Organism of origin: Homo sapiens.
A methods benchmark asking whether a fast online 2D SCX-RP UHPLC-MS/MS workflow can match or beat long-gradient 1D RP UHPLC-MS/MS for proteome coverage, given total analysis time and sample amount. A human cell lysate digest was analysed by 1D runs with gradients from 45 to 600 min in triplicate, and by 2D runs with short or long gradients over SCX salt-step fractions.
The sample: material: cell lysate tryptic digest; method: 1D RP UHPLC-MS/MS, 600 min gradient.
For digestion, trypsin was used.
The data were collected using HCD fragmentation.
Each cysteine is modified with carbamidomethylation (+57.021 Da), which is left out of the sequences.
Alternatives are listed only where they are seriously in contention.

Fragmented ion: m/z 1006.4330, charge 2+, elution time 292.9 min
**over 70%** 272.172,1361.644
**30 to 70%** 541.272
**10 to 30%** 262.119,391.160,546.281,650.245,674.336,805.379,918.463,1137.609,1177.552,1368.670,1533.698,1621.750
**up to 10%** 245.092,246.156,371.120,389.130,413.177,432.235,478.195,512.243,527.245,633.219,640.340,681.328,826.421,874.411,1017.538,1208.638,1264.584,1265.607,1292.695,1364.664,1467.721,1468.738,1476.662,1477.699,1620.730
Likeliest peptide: FNESGDPSCVIMQNWAR as its M+1 isotope
Estimated confidence: high, 90%
Mods: only the fixed ones
Chemical formula: C85H127N25O28S2
Monoisotopic mass: 2009.8724 Da
Explained intensity: 52%
Backbone bonds with an ion: 14 of 16
Protein match: Spliceosome associated factor 3, U4/U6 recycling protein (SART3, Q15020)
Observed mass: 2010.851 Da (M+1 peak)
Order not fixed by the main ion series: F1-N2, A16-R17
Annotated peaks:
245.092 → b2-NH3+
246.156 → y2+
262.119 → b2+
389.130 → int ESGD
391.160 → b3+
432.235 → y3+
478.195 → b4+
546.281 → y4+
633.219 → b6-NH3+
650.245 → b6+
674.336 → y5+
681.328 → y11++
805.379 → y6+
918.463 → y7+
1017.538 → y8+
1177.552 → y9+
1264.584 → y10+
1361.644 → y11+
1476.662 → y12+
1533.698 → y13+
1620.730 → y14+